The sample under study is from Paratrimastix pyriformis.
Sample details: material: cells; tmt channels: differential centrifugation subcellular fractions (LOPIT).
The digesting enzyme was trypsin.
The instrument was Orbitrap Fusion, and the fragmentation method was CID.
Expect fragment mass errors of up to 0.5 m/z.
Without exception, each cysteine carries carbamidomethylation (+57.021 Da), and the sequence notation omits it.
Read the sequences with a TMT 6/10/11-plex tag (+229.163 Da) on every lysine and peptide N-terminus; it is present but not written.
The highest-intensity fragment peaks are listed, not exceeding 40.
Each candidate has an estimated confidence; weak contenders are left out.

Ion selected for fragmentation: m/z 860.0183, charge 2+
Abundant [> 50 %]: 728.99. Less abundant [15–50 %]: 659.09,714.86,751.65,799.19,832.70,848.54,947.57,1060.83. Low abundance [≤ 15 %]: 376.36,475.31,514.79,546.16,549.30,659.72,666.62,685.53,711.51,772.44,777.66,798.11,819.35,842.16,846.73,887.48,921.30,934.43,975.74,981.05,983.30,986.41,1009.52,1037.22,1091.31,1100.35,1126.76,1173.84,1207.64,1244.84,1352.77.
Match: NMALIDVIKPF
Match confidence: confident, 99%
Formula: C75[13C]8H137N15[15N]2O19S
Calculated monoisotopic mass: 1718.0206 Da
Backbone bonds with an ion: 8 of 10
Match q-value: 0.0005
From protein: Vacuolar protein 8 (PAPYR_4553, A0ABQ8UMI9)
Protein positions: 817-827
Taxon: Paratrimastix pyriformis
Order taken from the database: N1-M2, I8-K9
Assignments: 475.31 (b2), 546.16 (b3), 728.99 (b9(2+)), 772.44 (b5), 777.66 (b10(2+)), 832.70 (y5), 887.48 (b6), 947.57 (y6), 986.41 (b7), 1060.83 (y7), 1173.84 (y8), 1244.84 (y9)